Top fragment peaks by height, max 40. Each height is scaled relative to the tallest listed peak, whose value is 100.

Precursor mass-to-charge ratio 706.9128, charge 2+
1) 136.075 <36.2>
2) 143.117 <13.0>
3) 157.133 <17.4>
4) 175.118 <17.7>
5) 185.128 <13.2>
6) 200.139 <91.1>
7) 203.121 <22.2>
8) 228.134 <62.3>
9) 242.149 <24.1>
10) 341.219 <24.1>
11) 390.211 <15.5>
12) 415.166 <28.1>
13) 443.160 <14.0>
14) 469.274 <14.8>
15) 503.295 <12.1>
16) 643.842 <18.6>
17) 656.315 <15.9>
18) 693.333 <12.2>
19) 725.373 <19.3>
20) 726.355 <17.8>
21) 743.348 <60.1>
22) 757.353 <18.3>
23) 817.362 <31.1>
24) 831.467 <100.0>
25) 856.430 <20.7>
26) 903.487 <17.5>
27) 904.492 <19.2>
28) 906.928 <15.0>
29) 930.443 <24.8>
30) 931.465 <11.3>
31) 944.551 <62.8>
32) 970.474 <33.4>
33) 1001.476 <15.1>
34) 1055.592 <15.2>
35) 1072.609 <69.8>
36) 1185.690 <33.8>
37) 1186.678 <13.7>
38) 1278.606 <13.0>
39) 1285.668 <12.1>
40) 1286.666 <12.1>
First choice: NIIQLGGTIIGSAR, probability 0.99
Mods: none | Calculated monoisotopic mass: 1411.8147 Da | Error: -2.6 ppm | Cleavages seen: 7 of 13 | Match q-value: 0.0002 | Protein's organism: Homo sapiens | Measured neutral mass: 1411.811 Da | Cleavage: one end was not made by the enzyme
Identified fragments:
mz,ion
175.118,y_1
390.211,y_4
503.295,y_5
831.467,y_9
944.551,y_10
1072.609,y_11
1185.690,y_12
228.134,b_2
341.219,b_3
469.274,b_4
1055.592,y_11-NH3
200.139,a_2
242.149,internal-IQ

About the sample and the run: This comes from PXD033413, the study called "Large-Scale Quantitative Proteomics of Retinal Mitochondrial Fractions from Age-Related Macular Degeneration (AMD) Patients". Derived from Homo sapiens. Recorded for this sample: material: retinal pigment epithelium, organelle-enriched fraction; clinical group: early AMD (Minnesota Grading System stage 2). Protein digestion was performed with trypsin. Data acquired on Orbitrap Fusion Lumos.